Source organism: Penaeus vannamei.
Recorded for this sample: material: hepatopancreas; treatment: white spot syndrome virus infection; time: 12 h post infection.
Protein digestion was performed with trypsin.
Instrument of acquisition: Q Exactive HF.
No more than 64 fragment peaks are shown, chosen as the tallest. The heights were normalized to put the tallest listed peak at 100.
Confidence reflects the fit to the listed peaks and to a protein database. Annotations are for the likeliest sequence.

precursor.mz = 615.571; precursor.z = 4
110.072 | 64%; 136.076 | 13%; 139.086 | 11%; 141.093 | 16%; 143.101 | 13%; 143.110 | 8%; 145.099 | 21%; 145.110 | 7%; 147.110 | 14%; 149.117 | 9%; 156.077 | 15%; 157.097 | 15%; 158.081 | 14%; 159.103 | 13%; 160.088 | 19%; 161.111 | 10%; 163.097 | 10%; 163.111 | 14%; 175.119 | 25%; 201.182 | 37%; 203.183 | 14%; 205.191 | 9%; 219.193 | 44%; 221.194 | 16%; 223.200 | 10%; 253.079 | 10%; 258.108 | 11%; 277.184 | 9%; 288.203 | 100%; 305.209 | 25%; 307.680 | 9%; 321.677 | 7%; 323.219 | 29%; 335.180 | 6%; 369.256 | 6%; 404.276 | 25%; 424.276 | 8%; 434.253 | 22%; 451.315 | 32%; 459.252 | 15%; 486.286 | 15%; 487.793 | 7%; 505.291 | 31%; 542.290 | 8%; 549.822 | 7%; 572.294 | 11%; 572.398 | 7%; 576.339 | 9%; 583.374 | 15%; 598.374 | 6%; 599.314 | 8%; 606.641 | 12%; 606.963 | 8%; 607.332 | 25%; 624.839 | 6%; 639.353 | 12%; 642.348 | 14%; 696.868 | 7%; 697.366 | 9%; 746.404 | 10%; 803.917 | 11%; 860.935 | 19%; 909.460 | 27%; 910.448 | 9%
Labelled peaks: 639.353: y11^2+, 696.868: y12^2+, 746.404: y13^2+, 803.917: y14^2+, 860.935: y15^2+, 909.460: y16^2+, 606.641: y16^3+, 434.253: b1, 505.291: b2, 642.348: b3, 321.677: b3^2+, 110.072: imm. H, 697.366: y12^2+ isotope
Best match: (+304.21)-EAHPNDVDQTRPEIPRPSP (strong)
Modified residues: an iTRAQ 8-plex tag on the N-terminus
Calculated monoisotopic mass: 2458.2508 Da
Matched intensity: 23%
Cleavages seen: 8 of 18
Species: Penaeus vannamei
Measured neutral mass: 2458.255 Da
Specificity: one end was not made by the enzyme